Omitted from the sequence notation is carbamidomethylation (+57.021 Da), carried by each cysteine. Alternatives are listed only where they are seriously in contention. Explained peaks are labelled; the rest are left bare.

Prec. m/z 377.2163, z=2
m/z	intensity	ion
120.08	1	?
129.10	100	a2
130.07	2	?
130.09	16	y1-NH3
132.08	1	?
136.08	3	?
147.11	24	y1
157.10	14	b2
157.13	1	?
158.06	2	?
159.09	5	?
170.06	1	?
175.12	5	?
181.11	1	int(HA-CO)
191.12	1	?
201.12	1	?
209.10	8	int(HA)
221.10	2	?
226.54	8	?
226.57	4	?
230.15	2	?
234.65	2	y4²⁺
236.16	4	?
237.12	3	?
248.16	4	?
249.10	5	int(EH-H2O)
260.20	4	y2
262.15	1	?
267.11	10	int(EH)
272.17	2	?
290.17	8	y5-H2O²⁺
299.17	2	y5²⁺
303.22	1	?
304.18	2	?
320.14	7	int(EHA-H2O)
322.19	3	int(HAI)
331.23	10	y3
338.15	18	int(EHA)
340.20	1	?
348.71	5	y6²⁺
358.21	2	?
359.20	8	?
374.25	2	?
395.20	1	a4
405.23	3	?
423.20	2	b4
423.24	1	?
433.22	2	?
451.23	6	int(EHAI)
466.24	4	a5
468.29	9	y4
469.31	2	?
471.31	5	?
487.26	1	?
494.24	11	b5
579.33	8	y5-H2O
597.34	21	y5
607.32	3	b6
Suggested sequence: GVEHAIK
How sure: low
Close rivals: GVEHALK - low

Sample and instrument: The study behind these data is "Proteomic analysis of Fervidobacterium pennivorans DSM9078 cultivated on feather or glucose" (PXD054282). Material from Fervidobacterium pennivorans DSM 9078 was analysed. Sample conditions: strain: DSM 9078; genome: CP003260. The sample was digested using trypsin. Instrument of acquisition: Orbitrap Exploris 480.